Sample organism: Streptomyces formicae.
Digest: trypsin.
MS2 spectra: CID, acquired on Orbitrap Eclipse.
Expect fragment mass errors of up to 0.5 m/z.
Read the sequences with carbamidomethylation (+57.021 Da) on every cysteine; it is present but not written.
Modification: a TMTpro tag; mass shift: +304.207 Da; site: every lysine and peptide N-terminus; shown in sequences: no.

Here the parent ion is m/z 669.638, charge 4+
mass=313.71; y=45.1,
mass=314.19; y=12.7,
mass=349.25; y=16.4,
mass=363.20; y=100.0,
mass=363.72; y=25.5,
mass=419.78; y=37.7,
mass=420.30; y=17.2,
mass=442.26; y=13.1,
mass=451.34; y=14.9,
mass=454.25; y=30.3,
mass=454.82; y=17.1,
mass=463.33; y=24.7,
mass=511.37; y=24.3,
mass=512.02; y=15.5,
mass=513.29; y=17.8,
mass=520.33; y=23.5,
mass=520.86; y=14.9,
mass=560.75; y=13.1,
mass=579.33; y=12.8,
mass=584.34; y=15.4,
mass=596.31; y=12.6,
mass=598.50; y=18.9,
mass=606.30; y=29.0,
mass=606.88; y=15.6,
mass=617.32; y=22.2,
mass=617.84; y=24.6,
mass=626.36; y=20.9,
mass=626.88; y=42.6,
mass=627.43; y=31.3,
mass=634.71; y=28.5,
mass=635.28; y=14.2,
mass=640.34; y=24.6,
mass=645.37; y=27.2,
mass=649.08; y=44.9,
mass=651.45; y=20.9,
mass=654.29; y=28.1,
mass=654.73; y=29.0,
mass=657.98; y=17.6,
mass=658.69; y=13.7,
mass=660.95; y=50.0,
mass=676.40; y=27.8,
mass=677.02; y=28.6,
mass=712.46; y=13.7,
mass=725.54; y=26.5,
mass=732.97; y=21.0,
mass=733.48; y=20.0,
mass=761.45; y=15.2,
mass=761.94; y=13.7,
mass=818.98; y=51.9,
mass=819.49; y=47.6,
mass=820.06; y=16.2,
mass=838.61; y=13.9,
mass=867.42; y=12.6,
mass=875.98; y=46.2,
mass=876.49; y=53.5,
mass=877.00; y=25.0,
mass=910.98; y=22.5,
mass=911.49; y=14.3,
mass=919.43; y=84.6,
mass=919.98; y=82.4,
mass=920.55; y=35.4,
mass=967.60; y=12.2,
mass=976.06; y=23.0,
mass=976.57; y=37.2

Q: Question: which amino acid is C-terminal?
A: R, that is, arginine.

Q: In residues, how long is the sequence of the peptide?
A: 20 residues long.

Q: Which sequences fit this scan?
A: HALVLSNDGLVTAASSDLKR (confidence 0.99)

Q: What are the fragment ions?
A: y(9) 2+ (626.88); y(10) 2+ (676.40); y(11) 2+ (732.97); y(12) 2+ (761.45); y(13) 2+ (818.98); y(14) 2+ (875.98); y(15) 2+ (919.43); y(16) 2+ (976.06); b(1) (442.26); b(2) (513.29); b(3) (626.36); b(3) 2+ (313.71); b(4) (725.54); b(4) 2+ (363.20); b(5) (838.61); b(5) 2+ (419.78); b(6) 2+ (463.33); b(7) 2+ (520.33); b(9) 2+ (606.30); b(11) 2+ (712.46)

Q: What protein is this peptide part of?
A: Roadblock/LAMTOR2 domain-containing protein (KY5_0534c, A0A291Q1T4), residues 23 to 42.

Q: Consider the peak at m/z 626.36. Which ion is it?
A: What appears at m/z 626.36 is b(3), namely the first 3 residues (HAL), charge 1+.

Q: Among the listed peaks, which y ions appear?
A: y9, y10, y11, y12, y13, y14, y15 and y16.